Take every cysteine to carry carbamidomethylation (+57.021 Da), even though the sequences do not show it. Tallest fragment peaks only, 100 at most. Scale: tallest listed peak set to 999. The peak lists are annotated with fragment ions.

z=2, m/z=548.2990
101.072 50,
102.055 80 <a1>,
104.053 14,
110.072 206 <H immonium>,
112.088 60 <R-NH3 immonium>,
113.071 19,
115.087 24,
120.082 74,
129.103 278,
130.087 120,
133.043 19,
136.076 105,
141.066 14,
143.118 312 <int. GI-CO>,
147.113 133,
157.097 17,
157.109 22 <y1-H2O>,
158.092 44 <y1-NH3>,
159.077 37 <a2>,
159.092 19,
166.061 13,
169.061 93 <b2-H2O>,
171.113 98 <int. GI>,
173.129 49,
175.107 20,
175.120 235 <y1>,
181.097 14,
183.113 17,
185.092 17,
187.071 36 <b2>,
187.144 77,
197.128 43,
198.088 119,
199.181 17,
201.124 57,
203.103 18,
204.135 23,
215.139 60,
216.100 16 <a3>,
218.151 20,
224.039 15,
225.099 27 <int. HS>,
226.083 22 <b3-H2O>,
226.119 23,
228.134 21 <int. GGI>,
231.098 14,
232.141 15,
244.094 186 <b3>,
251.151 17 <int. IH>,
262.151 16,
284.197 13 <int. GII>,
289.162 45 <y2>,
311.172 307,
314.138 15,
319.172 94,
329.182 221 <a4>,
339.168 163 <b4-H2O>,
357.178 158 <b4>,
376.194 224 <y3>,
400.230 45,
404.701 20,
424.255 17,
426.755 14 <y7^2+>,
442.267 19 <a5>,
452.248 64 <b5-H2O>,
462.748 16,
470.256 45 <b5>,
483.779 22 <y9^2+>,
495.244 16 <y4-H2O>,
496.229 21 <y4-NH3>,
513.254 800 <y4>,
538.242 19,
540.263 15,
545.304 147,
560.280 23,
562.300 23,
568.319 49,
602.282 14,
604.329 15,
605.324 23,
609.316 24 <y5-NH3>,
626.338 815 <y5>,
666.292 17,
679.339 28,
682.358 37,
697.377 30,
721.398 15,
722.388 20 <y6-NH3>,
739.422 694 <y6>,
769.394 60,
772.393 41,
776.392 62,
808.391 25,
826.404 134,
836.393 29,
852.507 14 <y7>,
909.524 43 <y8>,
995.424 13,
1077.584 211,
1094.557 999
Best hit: EGGIIIHSNR [99%]
PTMs: none
Bond coverage: 9 of 9
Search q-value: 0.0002
Organism: Trypanosoma brucei
Neutral mass: 1094.583 Da
Order taken from the database: none

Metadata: Species of origin: Trypanosoma brucei. Conditions of this sample: material: cells; time: bloodstream form. The peptides come from proteins digested with trypsin. Mass spectrometer used: Q Exactive. The peak lists were processed by MaxQuant, which moves fragments of known charge to their 1+ m/z.